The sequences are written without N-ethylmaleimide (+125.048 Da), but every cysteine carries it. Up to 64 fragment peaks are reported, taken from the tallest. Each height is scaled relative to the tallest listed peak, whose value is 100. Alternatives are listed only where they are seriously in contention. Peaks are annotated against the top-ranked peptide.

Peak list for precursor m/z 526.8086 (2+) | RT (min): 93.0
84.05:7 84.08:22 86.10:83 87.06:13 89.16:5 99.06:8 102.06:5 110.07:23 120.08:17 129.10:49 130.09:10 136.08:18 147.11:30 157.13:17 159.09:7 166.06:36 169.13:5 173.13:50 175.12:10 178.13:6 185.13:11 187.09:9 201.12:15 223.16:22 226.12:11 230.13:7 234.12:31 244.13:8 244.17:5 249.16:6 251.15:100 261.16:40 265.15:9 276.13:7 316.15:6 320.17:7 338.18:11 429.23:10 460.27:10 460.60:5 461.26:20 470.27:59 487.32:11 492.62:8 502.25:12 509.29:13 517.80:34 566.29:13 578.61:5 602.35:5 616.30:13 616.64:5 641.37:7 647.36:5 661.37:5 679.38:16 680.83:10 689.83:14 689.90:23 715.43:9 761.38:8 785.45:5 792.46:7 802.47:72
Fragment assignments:
147.11 y1
261.16 y2
487.32 y4
244.17 y4(2+)
602.35 y5
715.43 y6
802.47 y7
470.27 y8(2+)
251.15 b2
338.18 b3
566.29 b5
679.38 b6
792.46 b7
129.10 y1-18
130.09 y1-17
244.13 y2-17
785.45 y7-17
461.26 y8-18(2+)
320.17 b3-18
661.37 b6-18
223.16 a2
517.80 parent-18(2+)
173.13 int(SL-28)
201.12 int(SL)
316.15 int(SLD)
429.23 int(SLDL)
84.08 immonium K-17
86.10 immonium L/I
87.06 immonium N
110.07 immonium H
Plausible peptides:
1. LHSLDLINK 99%
PTMs: none
Formula: C47H81N13O14
Calculated monoisotopic mass: 1051.6026 Da
Precursor error: +0.1 ppm
Matched intensity: 67%
Backbone bonds with an ion: 8 of 8
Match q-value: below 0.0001
Protein: Cullin-associated NEDD8-dissociated protein 1 (Cand1, Q9VKY2)
Organism: Drosophila melanogaster
Neutral mass: 1051.603 Da

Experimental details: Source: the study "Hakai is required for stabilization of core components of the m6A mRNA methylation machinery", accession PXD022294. Sample: Drosophila melanogaster. Recorded for this sample: strain: S2R+; material: cells; genotype: control knockdown (lacZ dsRNA). The sample was digested using trypsin. Mass spectrometer Q Exactive Plus, fragmentation HCD.